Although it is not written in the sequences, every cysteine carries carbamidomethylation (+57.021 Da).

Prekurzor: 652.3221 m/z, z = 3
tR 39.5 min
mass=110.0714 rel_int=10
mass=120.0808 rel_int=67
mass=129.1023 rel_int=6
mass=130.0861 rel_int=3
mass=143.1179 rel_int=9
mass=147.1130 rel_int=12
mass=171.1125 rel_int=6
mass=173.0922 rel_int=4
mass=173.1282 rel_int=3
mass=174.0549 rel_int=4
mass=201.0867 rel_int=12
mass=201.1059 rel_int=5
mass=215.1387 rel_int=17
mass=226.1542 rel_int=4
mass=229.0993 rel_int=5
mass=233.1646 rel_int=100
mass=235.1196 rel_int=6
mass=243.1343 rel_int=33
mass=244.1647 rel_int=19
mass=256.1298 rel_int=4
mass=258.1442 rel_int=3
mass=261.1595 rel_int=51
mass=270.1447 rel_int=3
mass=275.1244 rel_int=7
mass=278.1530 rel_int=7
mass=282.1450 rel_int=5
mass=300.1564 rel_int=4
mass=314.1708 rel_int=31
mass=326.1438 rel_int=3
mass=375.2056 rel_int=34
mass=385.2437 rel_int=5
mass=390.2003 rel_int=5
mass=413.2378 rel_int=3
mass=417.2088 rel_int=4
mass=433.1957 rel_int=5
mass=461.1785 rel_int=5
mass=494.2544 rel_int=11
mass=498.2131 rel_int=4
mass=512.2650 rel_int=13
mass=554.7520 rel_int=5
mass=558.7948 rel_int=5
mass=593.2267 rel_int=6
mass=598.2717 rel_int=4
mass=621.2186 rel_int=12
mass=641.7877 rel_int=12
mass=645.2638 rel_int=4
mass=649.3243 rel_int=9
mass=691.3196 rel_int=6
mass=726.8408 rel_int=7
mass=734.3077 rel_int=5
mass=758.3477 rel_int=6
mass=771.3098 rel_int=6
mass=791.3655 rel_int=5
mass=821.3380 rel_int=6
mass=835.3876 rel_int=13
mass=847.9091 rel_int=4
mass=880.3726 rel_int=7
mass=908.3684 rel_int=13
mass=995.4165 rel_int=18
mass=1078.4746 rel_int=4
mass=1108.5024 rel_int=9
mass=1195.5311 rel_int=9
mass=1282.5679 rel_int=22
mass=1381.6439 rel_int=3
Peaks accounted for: 233.1646 [a2], 120.0808 [F immonium], 261.1595 [b2], 375.2056 [y3], 243.1343 [internal LE], 314.1708 [internal LEA], 1282.5679 [y11], 995.4165 [y8], 215.1387 [internal LE-CO], 835.3876 [y7], 512.2650 [y4], 641.7877 [y11++], 201.0867 [internal EA], 147.1130 [y1], 494.2544 [y4-H2O], 110.0714 [H immonium], 143.1179 [internal AV-CO], 649.3243 [y5], 1108.5024 [y9], 1195.5311 [y10], 278.1530 [y2], 275.1244 [internal HH], 726.8408 [y13++], 129.1023 [y1-H2O], 171.1125 [internal AV], 235.1196 [internal HP], 691.3196 [y12++], 390.2003 [internal FLE], 201.1059 [internal PM-CO], 229.0993 [internal PM], 791.3655 [y14++], 282.1450 [internal EAV-H2O], 554.7520 [y9++], 598.2717 [y10++], 173.0922 [internal EA-CO], 300.1564 [internal EAV], 498.2131 [y8++], 847.9091 [y15++], 258.1442 [internal AVS], 413.2378 [internal LEAV], 130.0861 [y1-NH3], 1381.6439 [y12]
Peptide: LFLEAVSSLCGEHHPMK 99%
Modifications: only the fixed ones; Chemical formula: C86H135N23O25S2; Precursor error: +0.2 ppm; Explained intensity: 82%

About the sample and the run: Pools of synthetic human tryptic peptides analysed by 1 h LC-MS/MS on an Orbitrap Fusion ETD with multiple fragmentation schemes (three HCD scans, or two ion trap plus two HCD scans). Sample details: run type: standard. Fragment ions were generated by HCD. Material: synthetic peptides.